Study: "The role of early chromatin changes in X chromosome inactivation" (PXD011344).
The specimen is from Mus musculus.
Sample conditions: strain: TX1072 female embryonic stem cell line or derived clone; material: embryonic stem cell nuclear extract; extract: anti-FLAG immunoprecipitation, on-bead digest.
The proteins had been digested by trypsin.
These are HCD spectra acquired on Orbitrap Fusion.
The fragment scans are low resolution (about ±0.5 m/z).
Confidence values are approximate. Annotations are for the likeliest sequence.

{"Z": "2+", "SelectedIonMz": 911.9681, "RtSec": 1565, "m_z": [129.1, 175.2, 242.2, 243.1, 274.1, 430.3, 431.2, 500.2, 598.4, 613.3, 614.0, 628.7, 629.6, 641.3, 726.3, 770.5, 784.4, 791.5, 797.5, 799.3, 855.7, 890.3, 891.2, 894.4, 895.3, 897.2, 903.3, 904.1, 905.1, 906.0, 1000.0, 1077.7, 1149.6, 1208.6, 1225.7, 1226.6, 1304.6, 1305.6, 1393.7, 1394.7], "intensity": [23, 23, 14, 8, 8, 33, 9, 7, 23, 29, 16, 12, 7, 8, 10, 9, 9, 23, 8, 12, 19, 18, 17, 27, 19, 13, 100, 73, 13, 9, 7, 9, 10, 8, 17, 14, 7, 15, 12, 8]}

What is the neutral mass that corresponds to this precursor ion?
Multiplying (m/z − 1.00728) by 2 gives a neutral mass of 1821.922 Da.

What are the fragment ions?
{"175.2": "y1", "242.2": "b2", "274.1": "y2", "430.3": "y3", "431.2": "y3 iso1", "598.4": "b5", "613.3": "y10^2", "791.5": "y13^2", "855.7": "y14^2", "890.3": "y7", "903.3": "p-H2O^2", "1149.6": "b10", "1208.6": "y10-NH3", "1225.7": "y10", "1226.6": "y10 iso1", "1393.7": "b12", "1394.7": "b12 iso1"}

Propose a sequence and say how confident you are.
IKIQDSFTSEEDRVR (firm, 99%)

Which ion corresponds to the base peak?
Ion: p-H2O^2. m/z: 903.3. Corresponds to the whole peptide after loss of water.